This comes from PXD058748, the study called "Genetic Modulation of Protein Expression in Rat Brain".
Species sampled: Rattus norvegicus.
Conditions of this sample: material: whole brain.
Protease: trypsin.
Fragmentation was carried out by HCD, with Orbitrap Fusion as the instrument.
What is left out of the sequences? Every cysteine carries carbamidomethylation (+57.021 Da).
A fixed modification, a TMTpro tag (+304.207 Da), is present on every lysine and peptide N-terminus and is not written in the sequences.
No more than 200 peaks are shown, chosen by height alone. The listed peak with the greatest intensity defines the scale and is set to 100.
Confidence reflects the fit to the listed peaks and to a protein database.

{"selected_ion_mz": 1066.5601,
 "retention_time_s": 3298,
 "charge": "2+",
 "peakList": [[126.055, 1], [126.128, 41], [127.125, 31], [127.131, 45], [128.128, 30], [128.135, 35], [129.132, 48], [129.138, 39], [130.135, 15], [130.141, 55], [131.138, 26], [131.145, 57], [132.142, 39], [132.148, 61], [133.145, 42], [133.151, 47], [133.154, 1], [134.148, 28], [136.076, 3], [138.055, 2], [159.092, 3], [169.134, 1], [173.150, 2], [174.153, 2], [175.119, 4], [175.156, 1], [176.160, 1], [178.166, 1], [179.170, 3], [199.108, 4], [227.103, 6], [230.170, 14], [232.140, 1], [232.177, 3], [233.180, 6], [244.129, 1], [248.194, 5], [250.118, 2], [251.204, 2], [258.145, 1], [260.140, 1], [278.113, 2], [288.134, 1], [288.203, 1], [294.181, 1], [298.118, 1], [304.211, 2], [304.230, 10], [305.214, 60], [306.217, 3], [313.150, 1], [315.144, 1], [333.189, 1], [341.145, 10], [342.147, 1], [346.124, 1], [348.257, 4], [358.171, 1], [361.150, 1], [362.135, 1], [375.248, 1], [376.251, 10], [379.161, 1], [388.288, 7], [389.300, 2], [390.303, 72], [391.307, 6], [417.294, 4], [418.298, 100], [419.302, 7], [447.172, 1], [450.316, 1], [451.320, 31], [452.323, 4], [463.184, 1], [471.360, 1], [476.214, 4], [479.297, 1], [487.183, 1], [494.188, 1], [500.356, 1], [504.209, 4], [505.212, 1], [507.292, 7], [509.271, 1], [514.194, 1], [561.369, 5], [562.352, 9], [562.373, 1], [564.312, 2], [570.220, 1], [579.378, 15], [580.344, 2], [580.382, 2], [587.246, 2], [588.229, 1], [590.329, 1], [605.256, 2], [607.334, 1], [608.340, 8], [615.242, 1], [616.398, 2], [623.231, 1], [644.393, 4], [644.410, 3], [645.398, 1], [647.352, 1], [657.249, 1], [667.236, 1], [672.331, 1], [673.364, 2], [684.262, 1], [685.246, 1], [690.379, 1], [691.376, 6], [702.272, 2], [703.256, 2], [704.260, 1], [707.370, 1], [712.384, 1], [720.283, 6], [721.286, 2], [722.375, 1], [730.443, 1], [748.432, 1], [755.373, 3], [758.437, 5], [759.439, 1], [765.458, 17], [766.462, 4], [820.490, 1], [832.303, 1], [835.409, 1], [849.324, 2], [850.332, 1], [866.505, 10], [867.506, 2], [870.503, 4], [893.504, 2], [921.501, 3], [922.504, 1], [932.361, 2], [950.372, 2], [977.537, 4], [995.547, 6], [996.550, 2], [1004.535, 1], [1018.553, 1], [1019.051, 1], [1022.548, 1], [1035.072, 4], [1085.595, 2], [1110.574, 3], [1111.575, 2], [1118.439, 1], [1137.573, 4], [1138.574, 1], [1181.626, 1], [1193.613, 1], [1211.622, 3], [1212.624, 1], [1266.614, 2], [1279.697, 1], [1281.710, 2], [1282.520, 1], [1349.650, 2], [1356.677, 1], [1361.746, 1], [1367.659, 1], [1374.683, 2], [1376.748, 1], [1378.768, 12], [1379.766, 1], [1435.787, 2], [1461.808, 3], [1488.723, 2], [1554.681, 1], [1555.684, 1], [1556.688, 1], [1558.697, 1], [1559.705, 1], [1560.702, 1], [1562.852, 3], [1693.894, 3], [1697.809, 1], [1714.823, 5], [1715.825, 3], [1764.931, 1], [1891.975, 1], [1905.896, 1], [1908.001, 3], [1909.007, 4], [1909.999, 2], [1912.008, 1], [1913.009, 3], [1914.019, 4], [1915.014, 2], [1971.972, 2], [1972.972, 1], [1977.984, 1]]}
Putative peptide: LPENYTDETWQK [99%]
Modified residues: only the fixed ones | Molecular formula: C84[13C]14H148N18[15N]4O30 | Calculated mass: 2131.1083 Da | Cleavages seen: 10 of 11 | Protein: Cullin-4B (Cul4b, A6JMK5) | Protein positions: 266-277 | Organism: Rattus norvegicus | Residues the ladder does not order: P2-E3
Peak annotations: 126.128 reporter ion, 127.125 reporter ion, 127.131 reporter ion, 128.128 reporter ion, 128.135 reporter ion, 129.132 reporter ion, 129.138 reporter ion, 130.135 reporter ion, 130.141 reporter ion, 131.138 reporter ion, 131.145 reporter ion, 132.142 reporter ion, 132.148 reporter ion, 133.145 reporter ion, 133.151 reporter ion, 133.154 reporter ion, 134.148 reporter ion, 136.076 Y immonium, 159.092 W immonium, 199.108 PE-CO internal, 227.103 PE internal, 250.118 NY-CO internal, 260.140 TW-CO internal, 278.113 NY internal, 288.134 TW internal, 305.214 whole tag, 306.217 whole tag 13C, 315.144 WQ internal, 341.145 PEN internal, 342.147 PEN internal 13C, 346.124 TDE internal, 361.150 NYT-H2O internal, 379.161 NYT internal, 390.303 a1, 391.307 a1 13C, 418.298 b1, 419.302 b1 13C, 447.172 TDET internal, 451.320 y1, 452.323 y1 13C, 494.188 NYTD internal, 504.209 PENY internal, 505.212 PENY internal 13C, 561.369 y2-H2O, 562.352 y2-NH3, 562.373 y2-H2O 13C, 579.378 y2, 580.382 y2 13C, 605.256 PENYT internal, 616.398 a3, 644.393 b3, 645.398 b3 13C, 720.283 PENYTD internal, 721.286 PENYTD internal 13C, 730.443 a4, 748.432 y3-NH3, 758.437 b4, 759.439 b4 13C, 765.458 y3, 766.462 y3 13C, 866.505 y4, 867.506 y4 13C, 893.504 a5, 921.501 b5, 922.504 b5 13C, 977.537 y5-H2O, 995.547 y5, 996.550 y5 13C, 1004.535 b6-H2O, 1022.548 b6, 1110.574 y6, 1111.575 y6 13C, 1137.573 b7, 1138.574 b7 13C, 1193.613 y7-H2O, 1211.622 y7, 1212.624 y7 13C, 1266.614 b8, 1349.650 b9-H2O, 1356.677 y8-H2O, 1367.659 b9, 1374.683 y8, 1488.723 y9, 1697.809 y11-NH3, 1714.823 y11, 1715.825 y11 13C